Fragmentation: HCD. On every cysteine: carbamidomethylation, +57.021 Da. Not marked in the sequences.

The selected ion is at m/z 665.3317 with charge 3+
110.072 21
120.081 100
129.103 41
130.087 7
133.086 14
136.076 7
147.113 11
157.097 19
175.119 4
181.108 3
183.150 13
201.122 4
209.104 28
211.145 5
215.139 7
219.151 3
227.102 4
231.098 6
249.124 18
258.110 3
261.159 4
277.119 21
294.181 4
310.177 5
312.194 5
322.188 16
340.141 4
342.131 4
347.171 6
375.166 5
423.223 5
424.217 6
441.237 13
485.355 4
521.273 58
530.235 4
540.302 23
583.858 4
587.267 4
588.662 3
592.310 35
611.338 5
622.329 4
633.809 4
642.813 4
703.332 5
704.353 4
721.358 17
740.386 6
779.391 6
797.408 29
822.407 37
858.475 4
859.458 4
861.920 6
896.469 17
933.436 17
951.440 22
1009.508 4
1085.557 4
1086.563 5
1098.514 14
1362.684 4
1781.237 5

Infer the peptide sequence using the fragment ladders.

A neutral mass of 1992.973 Da follows from the precursor at m/z 665.3317 with charge 3+.

y fragments, read from the C-terminus, starting with one water and one proton (19.018):
y1 147.113: +128.095 = K
y2 310.177: +163.064 = Y
y? 424.217: +114.040 = maybe N, or G + G
y? 521.273: +97.056 = P
y? 592.310: +71.037 = A
y? 721.358: +129.048 = E
y? 822.407: +101.049 = T
y? 951.440: +129.033 = E
y? 1098.514: +147.074 = F
Delta (MH+ - last y): 895.47 = an unassigned stretch

b series, N-terminal residue first, counted from a proton (1.007):
b2 211.145: +210.138 = a gap that fits L/I + P (order open)
b3 312.194: +101.049 = T
b4 441.237: +129.043 = E
b5 540.302: +99.065 = V
b6 611.338: +71.036 = A
b7 740.386: +129.048 = E
b8 797.408: +57.022 = G
b9 896.469: +99.061 = V

The steps fix [210.138 Da]TEVAEGVFETEAP[114.040 Da]YK, where a mass stands for residues that they leave open.

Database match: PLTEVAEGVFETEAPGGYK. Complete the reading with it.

210.138 Da is PL, whose residues add up to 210.137.
114.040 Da is GG, whose residues add up to 114.043.
The whole peptide comes to 1992.968 Da, against 1992.973 measured.

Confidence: 0.99
Peak identities: 120.08 [imm. F]; 521.27 [y5]; 129.10 [y1-H2O]; 822.41 [y8]; 592.31 [y6]; 797.41 [b8]; 540.30 [b5]; 951.44 [y9]; 277.12 [int(FE)]; 157.10 [int(GV)]; 249.12 [int(FE-CO)]; 933.44 [y9-H2O]; 896.47 [b9]; 721.36 [y7]; 1098.51 [y10]; 183.15 [a2]; 441.24 [b4]; 147.11 [y1]; 130.09 [y1-NH3]; 136.08 [imm. Y]; 215.14 [int(LT)]; 424.22 [y4]; 779.39 [b8-H2O]; 740.39 [b7]; 231.10 [int(TE)]; 703.33 [y7-H2O]; 310.18 [y2]; 375.17 [int(PGGY)]; 423.22 [b4-H2O]; 611.34 [b6]; 312.19 [b3]; 211.15 [b2]; 294.18 [b3-H2O]; 258.11 [int(AEG)]